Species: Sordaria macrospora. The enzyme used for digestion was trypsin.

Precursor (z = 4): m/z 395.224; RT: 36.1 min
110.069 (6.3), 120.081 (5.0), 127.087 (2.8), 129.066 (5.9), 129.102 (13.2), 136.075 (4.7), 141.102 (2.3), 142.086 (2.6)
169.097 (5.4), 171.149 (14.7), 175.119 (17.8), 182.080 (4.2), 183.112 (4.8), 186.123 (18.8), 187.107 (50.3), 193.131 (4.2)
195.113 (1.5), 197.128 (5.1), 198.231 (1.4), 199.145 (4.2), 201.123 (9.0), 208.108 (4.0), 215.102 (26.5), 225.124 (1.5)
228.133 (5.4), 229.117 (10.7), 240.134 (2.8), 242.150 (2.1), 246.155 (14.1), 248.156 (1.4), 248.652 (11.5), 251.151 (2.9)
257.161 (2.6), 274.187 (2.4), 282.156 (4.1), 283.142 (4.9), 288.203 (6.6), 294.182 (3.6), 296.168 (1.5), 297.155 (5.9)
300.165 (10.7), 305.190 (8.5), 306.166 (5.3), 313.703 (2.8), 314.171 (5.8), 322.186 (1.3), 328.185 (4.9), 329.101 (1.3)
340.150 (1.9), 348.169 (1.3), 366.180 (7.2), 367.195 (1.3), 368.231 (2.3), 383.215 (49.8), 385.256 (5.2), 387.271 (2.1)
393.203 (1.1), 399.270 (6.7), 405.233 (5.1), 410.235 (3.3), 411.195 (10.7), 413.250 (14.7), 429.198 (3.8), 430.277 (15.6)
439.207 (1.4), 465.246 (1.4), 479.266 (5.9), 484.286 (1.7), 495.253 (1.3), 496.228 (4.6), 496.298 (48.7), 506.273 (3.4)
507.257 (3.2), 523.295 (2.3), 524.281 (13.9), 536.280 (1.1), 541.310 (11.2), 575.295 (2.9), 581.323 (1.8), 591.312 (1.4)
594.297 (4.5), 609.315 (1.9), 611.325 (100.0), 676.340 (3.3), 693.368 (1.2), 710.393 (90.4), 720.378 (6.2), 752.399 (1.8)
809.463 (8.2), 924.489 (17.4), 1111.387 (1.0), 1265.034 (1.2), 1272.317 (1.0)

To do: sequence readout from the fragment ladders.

Precursor neutral mass is 1576.867 Da (m/z 395.224, charge state 4+).

y series from the C-terminal end, starting value H2O + H+ (19.018):
y1 175.119: +156.101 = R
y2 246.155: +71.036 = A
y3 383.215: +137.060 = H
y4 496.298: +113.083 = L/I
y5 611.325: +115.027 = D
y6 710.393: +99.068 = V
y7 809.463: +99.070 = V
y8 924.489: +115.026 = D
Going from the last y ion to the whole peptide (MH+): 653.39 = residues not identified by this step

b series, reading in from the N-terminus, initial value a proton (1.007):
b2 186.123: +185.116 = tentatively G + K, order unknown
b3 300.165: +114.042 = N
b4 413.250: +113.085 = L/I
b5 541.310: +128.060 = Q

Joining the ladders at b 541.310 and y 924.489: 113.08 = L/I

What the steps support is {185.116}NLQLDVVDLHAR; they leave the rest open. Mass does not tell L from I, so L stands for either.

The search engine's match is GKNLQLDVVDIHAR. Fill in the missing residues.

GK weighs 185.116, for the gap of 185.116.
Whole peptide: calculated 1576.869 Da, measured 1576.867.

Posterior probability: 0.99
Fragment assignments: y5 at 611.33, y6 at 710.39, int DV-CO at 187.11, y3 at 383.22, y4 at 496.30, int DV at 215.10, b2 at 186.12, y1 at 175.12, y8 at 924.49, int VV-CO at 171.15, b4 at 413.25, y2 at 246.16, b5-NH3 at 524.28, y4 2+ at 248.65, b5 at 541.31, b3 at 300.17, int LD at 229.12, int LD-CO at 201.12, y7 at 809.46, int DIH at 366.18, imm. H at 110.07, int DVV at 314.17, int NL at 228.13, b2-NH3 at 169.10, y5 2+ at 306.17, a4 at 385.26, y7 2+ at 405.23, b3-NH3 at 283.14, int LDV at 328.19, y5-NH3 at 594.30, int VV at 199.15, b3-H2O at 282.16, int DVVD at 429.20, int IH at 251.15, b5-H2O at 523.30, int LQ at 242.15, b7-NH3 at 752.40, b9 2+ at 484.29, int VDIH at 465.25, int IHA at 322.19, y6-NH3 at 693.37